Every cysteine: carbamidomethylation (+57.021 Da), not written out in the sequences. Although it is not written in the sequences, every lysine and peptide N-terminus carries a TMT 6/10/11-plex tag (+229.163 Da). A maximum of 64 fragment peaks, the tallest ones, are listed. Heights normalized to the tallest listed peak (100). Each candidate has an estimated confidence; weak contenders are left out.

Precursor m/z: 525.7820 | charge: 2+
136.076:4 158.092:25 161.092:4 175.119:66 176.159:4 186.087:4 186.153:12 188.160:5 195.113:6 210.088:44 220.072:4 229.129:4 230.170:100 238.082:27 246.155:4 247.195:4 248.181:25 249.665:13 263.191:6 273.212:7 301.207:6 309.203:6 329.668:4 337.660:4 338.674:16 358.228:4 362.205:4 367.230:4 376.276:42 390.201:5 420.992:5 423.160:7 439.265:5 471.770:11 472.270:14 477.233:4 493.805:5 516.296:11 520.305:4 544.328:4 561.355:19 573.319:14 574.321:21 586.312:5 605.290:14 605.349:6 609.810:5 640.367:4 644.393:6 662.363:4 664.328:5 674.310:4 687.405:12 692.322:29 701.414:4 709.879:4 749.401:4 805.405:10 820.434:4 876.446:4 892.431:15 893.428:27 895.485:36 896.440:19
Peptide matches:
1. CSQSLAR [99%]
Calculated mass: 1049.5491 Da
Share of listed intensity explained: 35%
Bond coverage: 6 of 6
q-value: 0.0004
Protein: Neurogenic locus notch homolog protein 3 (NOTCH3, Q9UM47)
Protein positions: 729-735
Taxon: Homo sapiens
Measured neutral mass: 1049.549 Da
Stretches of unproven order: none
Fragment annotation: 230.170 is tag ion, 175.119 is y1, 692.322 is b4, 158.092 is y1-NH3, 605.290 is b3, 805.405 is b5, 390.201 is b1, 664.328 is a4, 229.129 is y2-NH3, 876.446 is b6, 674.310 is b4-H2O, 246.155 is y2, 477.233 is b2, 362.205 is a1

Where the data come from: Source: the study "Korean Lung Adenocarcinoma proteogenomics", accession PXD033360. Sampled organism(s): Homo sapiens. The sample: material: lung tissue; clinical group: never-smoker lung adenocarcinoma without EGFR or ALK alteration; extract: tryptic peptides, high-pH reversed-phase fraction, global proteome; fraction: 4. Proteins were cut into peptides with trypsin. Fragmentation: HCD; instrument: Q Exactive.